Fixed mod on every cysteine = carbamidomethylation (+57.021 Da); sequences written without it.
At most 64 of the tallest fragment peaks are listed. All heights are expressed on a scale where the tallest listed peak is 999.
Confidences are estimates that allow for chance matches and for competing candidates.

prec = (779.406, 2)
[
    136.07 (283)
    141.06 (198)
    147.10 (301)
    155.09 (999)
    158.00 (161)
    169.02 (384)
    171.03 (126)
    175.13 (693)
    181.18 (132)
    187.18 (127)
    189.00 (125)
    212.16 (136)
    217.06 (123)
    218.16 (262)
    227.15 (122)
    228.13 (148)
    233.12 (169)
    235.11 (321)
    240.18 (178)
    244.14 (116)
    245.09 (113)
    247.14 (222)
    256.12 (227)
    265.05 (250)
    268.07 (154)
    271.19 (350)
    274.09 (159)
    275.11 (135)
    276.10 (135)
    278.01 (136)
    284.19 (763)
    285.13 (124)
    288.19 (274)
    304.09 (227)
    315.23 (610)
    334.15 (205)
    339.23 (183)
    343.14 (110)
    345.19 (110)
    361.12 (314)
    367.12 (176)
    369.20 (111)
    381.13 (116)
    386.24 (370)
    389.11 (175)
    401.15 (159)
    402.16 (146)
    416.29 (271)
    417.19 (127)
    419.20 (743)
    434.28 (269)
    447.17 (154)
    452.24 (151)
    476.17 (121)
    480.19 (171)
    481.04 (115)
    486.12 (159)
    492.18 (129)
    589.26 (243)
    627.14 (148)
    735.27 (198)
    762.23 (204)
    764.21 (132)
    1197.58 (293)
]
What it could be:
  PGEYGLFLGTAHPAK	99%
Modifications: none; Chemical formula: C73H108N18O20; Theoretical neutral mass: 1556.7987 Da; Bonds covered: 7 of 14; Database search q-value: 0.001; Protein: Threonine synthase (thrC, P00934); Protein positions: 367-381; Protein's organism: Escherichia coli; Measured neutral mass: 1556.797 Da; Peptide ends: one end was not made by the enzyme; Stretches of unproven order: P1-G2, G5-A11
Explained peaks:
[
    136.07 (283) (imm(Y))
    141.06 (198) (?)
    147.10 (301) (y_1)
    155.09 (999) (b_2)
    158.00 (161) (?)
    169.02 (384) (?)
    171.03 (126) (?)
    175.13 (693) (?)
    181.18 (132) (?)
    187.18 (127) (?)
    189.00 (125) (?)
    212.16 (136) (?)
    217.06 (123) (?)
    218.16 (262) (y_2)
    227.15 (122) (?)
    228.13 (148) (?)
    233.12 (169) (?)
    235.11 (321) (?)
    240.18 (178) (?)
    244.14 (116) (?)
    245.09 (113) (?)
    247.14 (222) (?)
    256.12 (227) (a_3)
    265.05 (250) (?)
    268.07 (154) (?)
    271.19 (350) (?)
    274.09 (159) (?)
    275.11 (135) (?)
    276.10 (135) (?)
    278.01 (136) (?)
    284.19 (763) (b_3)
    285.13 (124) (?)
    288.19 (274) (?)
    304.09 (227) (?)
    315.23 (610) (y_3)
    334.15 (205) (?)
    339.23 (183) (?)
    343.14 (110) (?)
    345.19 (110) (?)
    361.12 (314) (?)
    367.12 (176) (?)
    369.20 (111) (?)
    381.13 (116) (?)
    386.24 (370) (?)
    389.11 (175) (?)
    401.15 (159) (?)
    402.16 (146) (?)
    416.29 (271) (?)
    417.19 (127) (?)
    419.20 (743) (a_4)
    434.28 (269) (y_4-H2O)
    447.17 (154) (b_4)
    452.24 (151) (y_4)
    476.17 (121) (a_5)
    480.19 (171) (?)
    481.04 (115) (?)
    486.12 (159) (b_5-H2O)
    492.18 (129) (?)
    589.26 (243) (a_6)
    627.14 (148) (?)
    735.27 (198) (?)
    762.23 (204) (?)
    764.21 (132) (?)
    1197.58 (293) (?)
]

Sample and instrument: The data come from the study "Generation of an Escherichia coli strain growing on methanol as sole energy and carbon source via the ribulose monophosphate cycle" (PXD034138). The specimen is from Escherichia coli. For digestion, trypsin was used. Run on Orbitrap Fusion Lumos. Fragment masses are of low resolution, good to about 0.5 m/z.